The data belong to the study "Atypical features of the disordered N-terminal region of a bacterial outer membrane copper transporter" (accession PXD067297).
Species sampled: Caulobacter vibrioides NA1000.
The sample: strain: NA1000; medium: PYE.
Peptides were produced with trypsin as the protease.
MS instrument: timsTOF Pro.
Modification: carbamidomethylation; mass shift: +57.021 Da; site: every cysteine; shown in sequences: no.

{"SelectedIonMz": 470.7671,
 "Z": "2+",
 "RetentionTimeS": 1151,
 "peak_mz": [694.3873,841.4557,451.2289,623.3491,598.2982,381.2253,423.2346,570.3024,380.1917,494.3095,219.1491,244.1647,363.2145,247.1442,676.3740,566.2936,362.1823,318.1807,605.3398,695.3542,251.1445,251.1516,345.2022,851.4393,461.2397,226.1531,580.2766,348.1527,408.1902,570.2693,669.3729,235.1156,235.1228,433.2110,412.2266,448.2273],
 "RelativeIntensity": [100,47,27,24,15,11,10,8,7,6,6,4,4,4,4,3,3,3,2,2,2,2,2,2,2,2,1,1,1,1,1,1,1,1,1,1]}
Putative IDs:
* VFAEIHPK (confident, 99%)
Mods: none
Share of listed intensity explained: 83%
Bonds covered: 6 of 7
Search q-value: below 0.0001
Organism: Caulobacter vibrioides
Neutral mass: 939.520 Da
Peak annotations: 219.1491 [a2], 226.1531 [y2-H2O], 244.1647 [y2], 247.1442 [b2], 251.1516 [internal-IH], 318.1807 [b3], 348.1527 [internal-FAE], 362.1823 [internal-EIH-H2O], 363.2145 [y3-H2O], 380.1917 [internal-EIH], 381.2253 [y3], 412.2266 [y7-H2O(2+)], 451.2289 [internal-AEIH], 461.2397 [internal-FAEI], 494.3095 [y4], 605.3398 [y5-H2O], 623.3491 [y5], 676.3740 [y6-H2O], 694.3873 [y6], 841.4557 [y7]